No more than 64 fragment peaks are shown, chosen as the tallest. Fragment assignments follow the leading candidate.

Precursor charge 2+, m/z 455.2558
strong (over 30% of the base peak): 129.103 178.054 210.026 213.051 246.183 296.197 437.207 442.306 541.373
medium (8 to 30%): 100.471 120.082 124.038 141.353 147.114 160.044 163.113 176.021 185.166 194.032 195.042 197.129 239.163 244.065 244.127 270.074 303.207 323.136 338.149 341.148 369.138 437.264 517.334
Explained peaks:
  147.11 y1 +K
  246.18 y2 +V
  442.31 y4 +PV
  541.37 y5 +V
  213.05 b2 +DN[-17.0265]
  270.07 b3 +G
  369.14 b4 +V
  129.10 y1-H2O
  195.04 b2-H2O
  341.15 a4
  296.20 internal VVP
Possible identities: {"DN[-17.0265]GVVPVVK": "75%"}
Measured neutral mass: 908.497 Da

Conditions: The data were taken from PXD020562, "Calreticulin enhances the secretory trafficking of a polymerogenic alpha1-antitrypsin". The sample was prepared from Homo sapiens. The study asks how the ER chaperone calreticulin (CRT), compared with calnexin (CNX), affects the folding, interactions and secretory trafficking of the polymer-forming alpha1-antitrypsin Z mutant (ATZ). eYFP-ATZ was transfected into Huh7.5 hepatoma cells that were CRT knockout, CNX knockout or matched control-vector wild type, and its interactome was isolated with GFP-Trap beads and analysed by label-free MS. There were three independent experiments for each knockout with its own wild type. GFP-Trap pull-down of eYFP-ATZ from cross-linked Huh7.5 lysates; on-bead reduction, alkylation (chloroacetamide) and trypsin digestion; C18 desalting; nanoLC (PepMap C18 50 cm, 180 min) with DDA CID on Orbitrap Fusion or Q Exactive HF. Experimental condition: strain: Huh7.5; material: hepatoma cells; treatment: transfected with eYFP-ATZ; extract: GFP-Trap pull-down of eYFP-ATZ. Enzymatic digestion was performed using trypsin. Fragmentation method: HCD.